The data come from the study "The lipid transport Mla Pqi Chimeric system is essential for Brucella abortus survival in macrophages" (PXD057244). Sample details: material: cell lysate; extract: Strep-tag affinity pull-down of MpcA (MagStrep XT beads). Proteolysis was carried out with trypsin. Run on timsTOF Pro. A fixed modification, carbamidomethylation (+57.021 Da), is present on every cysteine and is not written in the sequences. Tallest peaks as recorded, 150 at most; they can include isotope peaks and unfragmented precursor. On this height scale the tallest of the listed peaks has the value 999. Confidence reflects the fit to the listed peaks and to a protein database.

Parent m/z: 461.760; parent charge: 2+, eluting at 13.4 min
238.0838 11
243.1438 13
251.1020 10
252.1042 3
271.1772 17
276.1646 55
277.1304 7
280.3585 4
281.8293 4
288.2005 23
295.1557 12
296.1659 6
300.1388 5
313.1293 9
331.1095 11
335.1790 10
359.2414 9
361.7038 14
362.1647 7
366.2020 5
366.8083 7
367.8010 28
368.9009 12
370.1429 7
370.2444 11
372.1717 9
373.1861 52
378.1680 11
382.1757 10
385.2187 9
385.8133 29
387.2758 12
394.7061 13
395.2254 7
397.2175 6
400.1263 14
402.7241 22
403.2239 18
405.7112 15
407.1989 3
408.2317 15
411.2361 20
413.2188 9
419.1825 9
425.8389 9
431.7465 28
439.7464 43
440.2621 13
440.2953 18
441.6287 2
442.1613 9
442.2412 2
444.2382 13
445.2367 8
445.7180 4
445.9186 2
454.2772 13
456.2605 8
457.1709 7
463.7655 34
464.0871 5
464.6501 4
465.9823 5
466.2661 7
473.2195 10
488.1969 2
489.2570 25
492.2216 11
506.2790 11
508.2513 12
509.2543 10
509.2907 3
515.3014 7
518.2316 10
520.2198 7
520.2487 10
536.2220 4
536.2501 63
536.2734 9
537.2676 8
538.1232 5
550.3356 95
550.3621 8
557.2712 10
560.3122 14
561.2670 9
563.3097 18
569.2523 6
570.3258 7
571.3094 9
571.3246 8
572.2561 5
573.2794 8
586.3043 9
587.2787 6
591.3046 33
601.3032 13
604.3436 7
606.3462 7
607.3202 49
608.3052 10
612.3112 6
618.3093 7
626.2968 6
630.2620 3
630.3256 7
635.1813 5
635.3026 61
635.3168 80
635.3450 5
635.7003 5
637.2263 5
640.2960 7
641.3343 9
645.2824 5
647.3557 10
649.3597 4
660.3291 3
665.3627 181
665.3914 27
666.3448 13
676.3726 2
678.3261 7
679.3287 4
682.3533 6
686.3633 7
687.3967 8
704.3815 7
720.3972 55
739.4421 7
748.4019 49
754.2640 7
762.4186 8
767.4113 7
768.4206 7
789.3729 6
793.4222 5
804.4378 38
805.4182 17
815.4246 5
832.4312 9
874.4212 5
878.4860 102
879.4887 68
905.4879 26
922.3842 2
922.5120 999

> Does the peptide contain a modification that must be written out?
No modifications to list.

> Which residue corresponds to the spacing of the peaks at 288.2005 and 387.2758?
The gap equals 99.0753 and corresponds to valine (V), which has a residue mass of 99.0684.

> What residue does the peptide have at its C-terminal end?
It is arginine (R).

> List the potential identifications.
TRDYVIR, 99%

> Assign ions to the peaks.
271.18,y2-NH3
288.20,y2
370.24,y3-NH3
373.19,b3
378.17,int. DYV
387.28,y3
402.72,y6-NH3++
403.22,y6-NH3++ M+1
411.24,y6++
508.25,a4
518.23,b4-H2O
536.25,b4
550.34,y4
607.32,a5
635.32,b5
647.36,y5-H2O
665.36,y5
748.40,b6
804.44,y6-NH3
922.51,parent

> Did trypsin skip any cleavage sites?
The peptide has 1, after R2.

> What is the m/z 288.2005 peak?
m/z 288.2005 is y2: the last 2 residues (IR), charge 1+.